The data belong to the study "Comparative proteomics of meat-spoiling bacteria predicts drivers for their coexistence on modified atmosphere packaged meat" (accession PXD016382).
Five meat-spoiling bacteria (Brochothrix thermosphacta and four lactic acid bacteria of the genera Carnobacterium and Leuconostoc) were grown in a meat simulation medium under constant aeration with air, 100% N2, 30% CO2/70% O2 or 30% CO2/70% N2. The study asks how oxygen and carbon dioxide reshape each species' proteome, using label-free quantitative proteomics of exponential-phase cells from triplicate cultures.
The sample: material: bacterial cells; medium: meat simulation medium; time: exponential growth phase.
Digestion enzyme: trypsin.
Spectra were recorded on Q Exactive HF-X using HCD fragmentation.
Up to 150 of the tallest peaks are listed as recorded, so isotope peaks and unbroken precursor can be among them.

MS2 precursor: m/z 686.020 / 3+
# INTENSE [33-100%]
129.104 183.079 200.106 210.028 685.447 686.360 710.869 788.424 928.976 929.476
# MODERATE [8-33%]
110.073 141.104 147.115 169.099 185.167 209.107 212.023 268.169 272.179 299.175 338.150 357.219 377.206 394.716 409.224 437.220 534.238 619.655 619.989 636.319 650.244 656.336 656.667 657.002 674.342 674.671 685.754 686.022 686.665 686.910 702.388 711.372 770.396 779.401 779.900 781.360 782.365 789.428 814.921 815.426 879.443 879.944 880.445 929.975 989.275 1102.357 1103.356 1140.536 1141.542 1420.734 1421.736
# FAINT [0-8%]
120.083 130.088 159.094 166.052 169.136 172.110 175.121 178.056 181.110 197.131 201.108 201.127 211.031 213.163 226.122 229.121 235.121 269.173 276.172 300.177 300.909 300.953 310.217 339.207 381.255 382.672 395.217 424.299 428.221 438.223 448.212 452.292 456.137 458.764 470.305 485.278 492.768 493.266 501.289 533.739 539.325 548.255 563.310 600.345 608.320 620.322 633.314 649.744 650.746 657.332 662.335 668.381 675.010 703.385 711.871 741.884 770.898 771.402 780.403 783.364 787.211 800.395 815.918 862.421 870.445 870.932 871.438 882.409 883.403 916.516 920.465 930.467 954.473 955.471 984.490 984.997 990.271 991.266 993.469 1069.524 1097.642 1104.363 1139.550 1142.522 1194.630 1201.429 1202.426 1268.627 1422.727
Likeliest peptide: AQVEAHPEMFKPQSVTEK, probability 99%
PTMs: none; Elemental formula: C90H142N24O29S; Theoretical neutral mass: 2055.0095 Da; Bond coverage: 12 of 17; Neutral mass: 2055.038 Da; Residues whose order the peaks leave open: P7-E8, M9-F10, P12-Q13, S14-V15, T16-E17
Peak labels:
b2: 200.106
y16^2: 928.976
y16^2 isotope: 929.476
y7: 788.424
y1-18: 129.104
b2-17: 183.079
y12^2: 710.869
y15^2: 879.443
y15^2 isotope: 879.944
p^3: 686.022
y16^2 2nd isotope: 929.975
y12^2 isotope: 711.372
y12: 1420.734
y7^2: 394.716
y1: 147.115
y6-17: 674.342
y13^2: 779.401
int VEAH: 437.220
b3: 299.175
y13-18^2: 770.396
imm. H: 110.073
y7 isotope: 789.428
y16^3: 619.655
y12 isotope: 1421.736
b10: 1140.536
y13^2 isotope: 779.900
y14^2: 814.921
y3: 377.206
y14^2 isotope: 815.426
b6: 636.319
y16^3 isotope: 619.989
int EAH: 338.150
y15^2 2nd isotope: 880.445
int AH: 209.107
b10 isotope: 1141.542
y1-17: 130.088
y7^2 isotope: 395.217
y15-17^2: 870.932
int VE: 229.121
y12^2 2nd isotope: 711.871
int VT: 201.127
b2 isotope: 201.108
b3 isotope: 300.177
a6: 608.320
b17^2: 955.471
y5: 563.310
imm. F: 120.083
int PQ: 226.122
b4: 428.221
a2: 172.110
y13-18^2 isotope: 770.898
y17-17^2 isotope: 984.997
int HP: 235.121
y16^3 2nd isotope: 620.322
y15-17^2 isotope: 871.438
y8: 916.516
y17-17^2: 984.490
y13^2 2nd isotope: 780.403
int FK: 276.172
int FKPQ: 501.289
int AH-28: 181.110
int PEMFK: 633.314
int VEAH isotope: 438.223
y10: 1194.630
y13-18^2 2nd isotope: 771.402
b11: 1268.627
b8: 862.421
y8^2: 458.764
y17^3: 662.335